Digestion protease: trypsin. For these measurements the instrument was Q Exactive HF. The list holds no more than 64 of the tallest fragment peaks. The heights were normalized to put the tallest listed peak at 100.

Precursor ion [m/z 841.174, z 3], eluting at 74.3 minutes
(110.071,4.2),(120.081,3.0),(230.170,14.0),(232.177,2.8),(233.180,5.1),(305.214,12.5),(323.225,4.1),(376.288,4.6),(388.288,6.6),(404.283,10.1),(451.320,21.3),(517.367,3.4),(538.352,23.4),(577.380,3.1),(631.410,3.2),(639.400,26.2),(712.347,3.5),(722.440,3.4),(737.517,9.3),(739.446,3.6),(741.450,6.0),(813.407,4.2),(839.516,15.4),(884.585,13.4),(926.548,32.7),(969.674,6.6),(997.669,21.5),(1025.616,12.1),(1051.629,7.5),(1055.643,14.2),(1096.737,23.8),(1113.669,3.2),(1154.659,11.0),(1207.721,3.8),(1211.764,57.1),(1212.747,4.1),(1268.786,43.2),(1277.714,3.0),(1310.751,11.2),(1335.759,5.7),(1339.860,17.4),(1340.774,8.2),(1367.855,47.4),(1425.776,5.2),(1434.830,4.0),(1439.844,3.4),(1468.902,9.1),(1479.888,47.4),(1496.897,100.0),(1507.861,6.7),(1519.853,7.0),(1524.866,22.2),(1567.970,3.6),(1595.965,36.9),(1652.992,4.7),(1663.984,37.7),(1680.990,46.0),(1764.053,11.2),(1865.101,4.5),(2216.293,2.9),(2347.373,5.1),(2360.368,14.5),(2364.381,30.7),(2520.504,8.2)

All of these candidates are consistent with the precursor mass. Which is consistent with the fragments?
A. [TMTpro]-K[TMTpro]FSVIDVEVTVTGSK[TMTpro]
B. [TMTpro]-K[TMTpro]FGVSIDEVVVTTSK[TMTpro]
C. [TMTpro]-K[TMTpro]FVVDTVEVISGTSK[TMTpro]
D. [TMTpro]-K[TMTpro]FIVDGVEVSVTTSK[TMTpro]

[TMTpro]-K[TMTpro]FIVDGVEVSVTTSK[TMTpro], labeled D. Matched b and y ion counts: 4 for A, 6 for B, 5 for C and 18 for D.

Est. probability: 99%
Peak assignments:
imm. F: 120.081
intact tag: 305.214
y1: 451.320
y2: 538.352
y3: 639.400
y4-H2O: 722.440
b1: 737.517
y5: 839.516
b2: 884.585
y6: 926.548
a3: 969.674
b3: 997.669
y7: 1025.616
b4: 1096.737
y8: 1154.659
b5: 1211.764
b6: 1268.786
y10: 1310.751
a7: 1339.860
b7: 1367.855
y11: 1425.776
a8: 1468.902
b8: 1496.897
a9: 1567.970
b9: 1595.965
b11-H2O: 1764.053
b12-H2O: 1865.101